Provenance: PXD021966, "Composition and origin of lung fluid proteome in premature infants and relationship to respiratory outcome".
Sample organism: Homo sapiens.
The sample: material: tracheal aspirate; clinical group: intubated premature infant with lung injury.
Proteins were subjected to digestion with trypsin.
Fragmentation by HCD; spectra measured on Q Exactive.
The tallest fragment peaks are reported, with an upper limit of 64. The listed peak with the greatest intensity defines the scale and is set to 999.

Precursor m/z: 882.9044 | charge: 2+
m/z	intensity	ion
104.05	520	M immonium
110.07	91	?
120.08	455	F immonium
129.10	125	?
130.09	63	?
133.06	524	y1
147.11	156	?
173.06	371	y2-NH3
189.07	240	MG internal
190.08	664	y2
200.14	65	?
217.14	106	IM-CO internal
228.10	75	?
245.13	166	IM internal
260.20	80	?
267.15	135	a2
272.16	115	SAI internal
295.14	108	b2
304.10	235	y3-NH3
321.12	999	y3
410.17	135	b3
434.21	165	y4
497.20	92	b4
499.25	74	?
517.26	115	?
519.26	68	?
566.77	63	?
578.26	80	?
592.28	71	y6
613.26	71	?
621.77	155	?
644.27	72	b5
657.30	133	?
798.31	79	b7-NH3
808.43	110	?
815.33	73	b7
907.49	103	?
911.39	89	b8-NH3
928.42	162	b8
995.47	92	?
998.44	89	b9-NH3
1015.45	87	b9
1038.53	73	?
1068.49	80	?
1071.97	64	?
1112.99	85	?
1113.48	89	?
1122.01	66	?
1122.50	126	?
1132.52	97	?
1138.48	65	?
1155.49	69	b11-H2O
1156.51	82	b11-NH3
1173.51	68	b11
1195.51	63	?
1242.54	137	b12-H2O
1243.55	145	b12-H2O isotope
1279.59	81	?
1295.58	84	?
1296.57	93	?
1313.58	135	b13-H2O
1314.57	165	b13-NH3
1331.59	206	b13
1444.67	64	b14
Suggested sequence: FFDSFGNLSSASAIMGN (prob. 0.99)
Modified residues: none
Calculated mass: 1763.7825 Da
Error: +6.7 ppm
Explained intensity: 71%
Bond coverage: 12 of 16
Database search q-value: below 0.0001
Observed mass: 1763.794 Da
Cleavage: one end was not made by the enzyme